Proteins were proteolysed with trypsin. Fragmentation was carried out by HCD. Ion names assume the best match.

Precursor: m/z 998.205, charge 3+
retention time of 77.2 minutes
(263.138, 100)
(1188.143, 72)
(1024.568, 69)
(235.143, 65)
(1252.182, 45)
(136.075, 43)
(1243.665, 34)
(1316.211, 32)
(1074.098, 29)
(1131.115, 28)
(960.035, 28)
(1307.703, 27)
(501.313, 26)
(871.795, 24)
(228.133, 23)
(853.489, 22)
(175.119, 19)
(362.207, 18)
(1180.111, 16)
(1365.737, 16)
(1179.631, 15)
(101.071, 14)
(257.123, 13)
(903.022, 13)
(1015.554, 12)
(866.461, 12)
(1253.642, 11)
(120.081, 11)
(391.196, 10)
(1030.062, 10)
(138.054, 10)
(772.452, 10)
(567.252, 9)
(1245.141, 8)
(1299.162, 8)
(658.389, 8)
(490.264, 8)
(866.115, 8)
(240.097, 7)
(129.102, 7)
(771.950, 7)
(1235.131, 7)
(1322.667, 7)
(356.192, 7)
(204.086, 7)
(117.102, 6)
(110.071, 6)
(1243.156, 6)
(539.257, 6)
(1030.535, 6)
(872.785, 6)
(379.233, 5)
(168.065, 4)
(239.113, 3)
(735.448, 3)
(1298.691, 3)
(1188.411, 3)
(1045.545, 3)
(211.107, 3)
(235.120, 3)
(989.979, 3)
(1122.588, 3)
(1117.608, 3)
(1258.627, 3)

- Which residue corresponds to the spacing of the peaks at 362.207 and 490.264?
  Gap of 128.057 observed, consistent with residue mass 128.059 for glutamine (Q).

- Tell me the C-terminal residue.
  Arginine, written R.

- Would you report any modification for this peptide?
  None.

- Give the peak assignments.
  175.119 [y1 +R]; 501.313 [y4 +QVV]; 658.389 [y11^2]; 771.950 [y13^2 +NL]; 853.489 [y14^2 +Y]; 903.022 [y15^2 +V]; 960.035 [y16^2 +N]; 1024.568 [y17^2 +E]; 1074.098 [y18^2 +V]; 1131.115 [y19^2 +N]; 1188.143 [y20^2 +N]; 1252.182 [y21^2 +Q]; 1316.211 [y22^2 +Q]; 1365.737 [y23^2 +V]; 263.138 [b2 +VY]; 362.207 [b3 +V]; 490.264 [b4 +Q]; 1015.554 [y8-NH3]; 1179.631 [y20-NH3^2]; 1243.156 [y21-H2O^2]; 1243.665 [y21-NH3^2]; 1307.703 [y22-NH3^2]; 235.143 [a2]; 228.133 [VQ internal]; 257.123 [QQ internal]; 356.192 [VQQ internal]; 391.196 [YVQ internal]; 101.071 [immonium Q]; 120.081 [immonium F]; 136.075 [immonium Y]; 772.452 [y13^2 13C]

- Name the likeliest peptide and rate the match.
  1) VYVQQNNVENVYNLGLIIFRDQVVR (confident, 99%)

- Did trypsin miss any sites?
  Count: 1. Location: after R20.

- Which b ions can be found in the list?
  b2, b3 and b4.

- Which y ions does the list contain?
  y1, y4, y11, y13, y14, y15, y16, y17, y18, y19, y20, y21, y22 and y23.

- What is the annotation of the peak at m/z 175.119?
  The annotation at m/z 175.119 is y1, which stands for the last residue (R), charge 1+.